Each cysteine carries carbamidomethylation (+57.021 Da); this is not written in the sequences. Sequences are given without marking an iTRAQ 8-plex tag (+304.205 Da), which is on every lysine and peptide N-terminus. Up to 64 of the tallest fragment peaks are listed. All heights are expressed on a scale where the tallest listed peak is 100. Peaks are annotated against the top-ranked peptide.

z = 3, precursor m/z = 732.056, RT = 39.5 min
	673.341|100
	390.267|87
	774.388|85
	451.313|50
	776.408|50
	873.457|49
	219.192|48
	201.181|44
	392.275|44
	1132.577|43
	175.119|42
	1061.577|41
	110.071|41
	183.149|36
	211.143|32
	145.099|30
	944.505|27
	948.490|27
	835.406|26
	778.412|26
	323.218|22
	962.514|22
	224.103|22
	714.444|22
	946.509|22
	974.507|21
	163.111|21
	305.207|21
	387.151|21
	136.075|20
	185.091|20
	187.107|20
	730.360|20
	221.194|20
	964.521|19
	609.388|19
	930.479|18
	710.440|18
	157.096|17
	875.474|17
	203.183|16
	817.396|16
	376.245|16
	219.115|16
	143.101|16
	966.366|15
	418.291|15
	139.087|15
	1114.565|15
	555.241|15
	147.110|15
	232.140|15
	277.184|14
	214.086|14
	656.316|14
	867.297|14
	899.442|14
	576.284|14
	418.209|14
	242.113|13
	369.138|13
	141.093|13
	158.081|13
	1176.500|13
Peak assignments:
y1: 451.313
y3: 609.388
y4: 710.440
b1: 376.245
b5: 835.406
b6: 948.490
b7: 1061.577
b4-H2O: 730.360
b5-H2O: 817.396
b6-H2O: 930.479
Leading candidate: AEENSLLFM[Oxidation]ETSAK
Probability correct: 0.85
Explained intensity: 15% | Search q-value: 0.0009 | Precursor neutral mass: 2193.146 Da | Peptide ends: one end was not made by the enzyme

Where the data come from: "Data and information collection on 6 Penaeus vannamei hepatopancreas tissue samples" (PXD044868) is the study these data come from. The sample comes from Penaeus vannamei. Conditions of this sample: material: hepatopancreas; treatment: white spot syndrome virus infection; time: 12 h post infection. The peptides result from digestion with trypsin. Measured on Q Exactive HF.